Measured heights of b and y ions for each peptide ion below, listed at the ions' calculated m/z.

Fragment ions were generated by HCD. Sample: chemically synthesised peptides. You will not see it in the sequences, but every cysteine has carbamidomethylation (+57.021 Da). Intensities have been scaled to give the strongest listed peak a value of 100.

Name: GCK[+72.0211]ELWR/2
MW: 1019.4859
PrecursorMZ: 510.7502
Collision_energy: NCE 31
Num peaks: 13
175.119 82 y1
218.059 1 b2
302.166 6 y4^2
361.198 28 y2
402.224 11 y5^2
418.175 2 b3
423.694 1 b6^2
474.282 24 y3
547.218 7 b4
603.325 80 y4
660.302 1 b5
803.441 100 y5
846.381 1 b6

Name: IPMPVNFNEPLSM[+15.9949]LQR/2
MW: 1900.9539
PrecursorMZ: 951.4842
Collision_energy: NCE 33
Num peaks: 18
175.119 49 y1
211.144 91 b2
342.185 16 b3
416.262 10 y3
538.306 16 b5
563.297 13 y4
650.329 11 y5
780.896 55 y13^2
846.416 10 y14^2
860.466 100 y7
894.942 11 y15^2
989.508 29 y8
1103.551 44 y9
1250.620 36 y10
1364.663 52 y11
1463.731 17 y12
1560.784 53 y13
1691.824 21 y14

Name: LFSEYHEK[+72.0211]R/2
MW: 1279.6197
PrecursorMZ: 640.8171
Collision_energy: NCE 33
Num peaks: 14
175.119 26 y1
261.160 16 b2
321.172 16 y4^2
348.192 6 b3
375.235 28 y2
402.704 17 y5^2
504.278 22 y3
510.741 38 y7^2
584.275 24 y8^2
641.337 45 y4
804.400 42 y5
933.442 22 y6
1020.474 100 y7
1167.543 12 y8

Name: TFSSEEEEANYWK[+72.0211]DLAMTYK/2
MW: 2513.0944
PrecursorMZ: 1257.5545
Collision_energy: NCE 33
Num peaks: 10
147.113 50 y1
249.123 70 b2
310.176 64 y2
411.224 68 y3
542.264 73 y4
613.301 100 y5
841.412 76 y7
1041.529 71 y8
1227.608 67 y9
1390.671 62 y10

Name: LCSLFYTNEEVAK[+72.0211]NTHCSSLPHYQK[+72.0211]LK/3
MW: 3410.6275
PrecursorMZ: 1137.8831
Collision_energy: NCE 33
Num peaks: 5
460.313 30 y3
588.372 23 y4
751.435 32 y5
985.547 100 y7
1272.695 18 y10

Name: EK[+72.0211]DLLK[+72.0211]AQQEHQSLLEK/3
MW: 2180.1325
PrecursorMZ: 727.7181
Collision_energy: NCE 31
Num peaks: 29
147.113 72 y1
276.155 44 y2
330.166 23 b2
389.239 31 y3
427.740 1 y7^2
445.193 23 b3
492.261 7 y8^2
502.324 10 y4
558.277 7 b4
589.356 6 y5
620.320 18 y10^2
655.839 84 y11^2
717.414 11 y6
732.870 1 b11^2
755.897 100 y12^2
812.439 61 y13^2
840.415 4 b13^2
854.473 49 y7
868.981 12 y14^2
871.477 2 b6
926.494 41 y15^2
942.514 1 b7
953.499 1 b15^2
983.516 5 y8
1070.573 2 b8
1111.574 21 y9
1239.633 20 y10
1310.670 40 y11
1510.786 1 y12

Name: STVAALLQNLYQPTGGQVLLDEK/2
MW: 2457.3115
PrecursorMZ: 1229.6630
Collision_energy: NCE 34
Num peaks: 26
147.113 8 y1
189.087 4 b2
276.155 19 y2
288.155 11 b3
359.193 17 b4
391.182 22 y3
430.230 28 b5
504.266 25 y4
543.314 24 b6
617.350 32 y5
656.398 7 b7
716.419 13 y6
784.456 4 b8
844.477 4 y7
898.499 7 b9
901.499 8 y8
958.510 17 y17^2
958.520 17 y9
1011.583 12 b10
1059.568 8 y10
1156.621 100 y11
1284.679 5 y12
1447.743 18 y13
1560.827 6 y14
1674.870 9 y15
1916.012 2 y17

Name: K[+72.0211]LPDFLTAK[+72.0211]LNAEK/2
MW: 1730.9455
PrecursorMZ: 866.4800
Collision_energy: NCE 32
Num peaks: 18
147.113 9 y1
276.155 9 y2
314.207 41 b2
347.193 22 y3
461.235 18 y4
526.287 8 b4
574.320 36 y5
693.387 13 b11^2
709.880 52 y12^2
774.436 33 y6
786.440 9 b6
793.427 8 b13^2
946.520 53 y8
958.524 7 b8
1059.604 33 y9
1206.673 2 y10
1321.700 5 y11
1418.753 100 y12